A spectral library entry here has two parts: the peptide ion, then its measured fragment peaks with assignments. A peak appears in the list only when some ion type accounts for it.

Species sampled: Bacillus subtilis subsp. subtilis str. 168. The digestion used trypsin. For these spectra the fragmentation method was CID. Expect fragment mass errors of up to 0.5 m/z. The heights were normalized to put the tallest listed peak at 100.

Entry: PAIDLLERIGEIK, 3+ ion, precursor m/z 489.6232
[
1) 147.1 2 (y1)
2) 169.0 7 (b2)
3) 242.2 2 (y2-H2O)
4) 260.2 18 (y2)
5) 397.2 7 (b4)
6) 398.3 1 (b4 isotope)
7) 454.9 6 (b8^2)
8) 479.6 4 (y8^2)
9) 510.4 3 (b5)
10) 511.5 4 (b9^2)
11) 536.0 22 (y9^2)
12) 539.8 2 (b10^2)
13) 593.5 22 (y10^2)
14) 604.5 48 (b11^2)
15) 650.1 100 (y11^2)
16) 685.7 65 (y12^2)
17) 698.4 3 (y6-NH3)
18) 699.5 1 (y6-NH3 isotope)
]
Estimated confidence: 99%